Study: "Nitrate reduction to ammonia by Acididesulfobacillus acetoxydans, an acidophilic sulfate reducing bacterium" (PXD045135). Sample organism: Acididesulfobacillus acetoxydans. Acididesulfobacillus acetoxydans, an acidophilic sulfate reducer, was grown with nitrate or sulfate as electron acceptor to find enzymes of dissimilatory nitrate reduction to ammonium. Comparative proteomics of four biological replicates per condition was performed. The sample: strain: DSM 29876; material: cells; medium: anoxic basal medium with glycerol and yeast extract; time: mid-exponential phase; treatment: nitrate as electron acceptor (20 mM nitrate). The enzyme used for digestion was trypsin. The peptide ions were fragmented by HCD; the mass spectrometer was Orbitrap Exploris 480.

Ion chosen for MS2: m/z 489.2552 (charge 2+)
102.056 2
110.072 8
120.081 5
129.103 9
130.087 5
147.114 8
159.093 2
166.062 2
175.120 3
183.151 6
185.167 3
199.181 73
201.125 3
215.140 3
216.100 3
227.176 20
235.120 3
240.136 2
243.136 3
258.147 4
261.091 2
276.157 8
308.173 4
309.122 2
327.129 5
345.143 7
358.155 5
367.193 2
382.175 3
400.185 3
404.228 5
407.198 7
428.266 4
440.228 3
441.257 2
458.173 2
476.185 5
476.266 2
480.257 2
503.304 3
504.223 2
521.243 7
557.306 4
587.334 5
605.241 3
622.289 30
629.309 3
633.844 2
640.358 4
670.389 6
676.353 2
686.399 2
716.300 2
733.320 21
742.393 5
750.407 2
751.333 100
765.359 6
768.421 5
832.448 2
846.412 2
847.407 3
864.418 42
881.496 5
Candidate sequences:
1) LLETNMEK | 0.99
Molecular formula: C41H72N10O15S; Theoretical neutral mass: 976.4899 Da; Explained intensity: 72%; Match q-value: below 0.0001; Taxon: Acididesulfobacillus acetoxydans; Order not shown by the fragments: none
Peaks accounted for: y(1) = 147.114, y(2) = 276.157, y(3) = 407.198, y(4) = 521.243, y(5) = 622.289, y(6) = 751.333, y(7) = 864.418, b(2) = 227.176, y(1)-H2O = 129.103, y(1)-NH3 = 130.087, y(2)-H2O = 258.147, y(6)-H2O = 733.320, y(7)-H2O = 846.412, a(2) = 199.181, int(LE-CO) = 215.140, int(TN) = 216.100, int(LE) = 243.136, int(ME) = 261.091, int(ETN-H2O) = 327.129, int(ETN) = 345.143, int(ETNM) = 476.185, imm(E) = 102.056
Further peaks fit a co-eluting peptide: GLHIEPGVR (2+), giving y(1) = 175.120, b(3) = 308.173, y(4) = 428.266, y(5) = 557.306, y(6) = 670.389